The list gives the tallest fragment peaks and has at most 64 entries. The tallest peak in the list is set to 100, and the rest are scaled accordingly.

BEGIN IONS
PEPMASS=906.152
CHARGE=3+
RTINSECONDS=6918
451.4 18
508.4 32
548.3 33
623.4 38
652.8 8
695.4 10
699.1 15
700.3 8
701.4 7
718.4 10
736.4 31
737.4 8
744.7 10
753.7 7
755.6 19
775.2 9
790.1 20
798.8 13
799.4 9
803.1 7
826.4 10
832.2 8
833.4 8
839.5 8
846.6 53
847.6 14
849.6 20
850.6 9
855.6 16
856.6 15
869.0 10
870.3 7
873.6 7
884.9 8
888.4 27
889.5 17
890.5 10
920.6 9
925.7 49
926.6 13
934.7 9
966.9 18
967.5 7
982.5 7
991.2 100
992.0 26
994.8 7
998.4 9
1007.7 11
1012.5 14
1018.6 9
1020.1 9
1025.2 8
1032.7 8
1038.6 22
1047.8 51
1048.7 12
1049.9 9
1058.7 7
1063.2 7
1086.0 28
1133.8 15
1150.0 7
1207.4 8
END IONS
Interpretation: (+304.21)-YC(+57.02)TEIFDYLSLSAIIDGK(+304.21)
How sure: secure, 99%
Monoisotopic mass: 2715.4327 Da
Intensity explained: 53%
Protein match: Serine/threonine-protein phosphatase 4 catalytic subunit (PPP4C, P60510)
Fragment annotation:
ion	m/z
y1	451.4
y2	508.4
y3	623.4
y4-H2O	718.4
y4	736.4
y4 iso1	737.4
b9++	755.6
b10-H2O++	790.1
b11-H2O++	846.6
y5	849.6
y5 iso1	850.6
b11++	855.6
y13++	873.6
y6	920.6
b13-H2O++	925.7
b13++	934.7
b14++	991.2
y15++	994.8
y7	1007.7
b15-H2O++	1038.6
b15++	1047.8
b17++	1133.8

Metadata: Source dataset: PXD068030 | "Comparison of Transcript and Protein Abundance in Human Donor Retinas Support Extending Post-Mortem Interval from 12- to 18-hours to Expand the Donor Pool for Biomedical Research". The sample analysed here came from Homo sapiens. Digestion enzyme: trypsin. Acquisition: CID on Orbitrap Eclipse. Expect fragment mass errors of up to 0.5 m/z.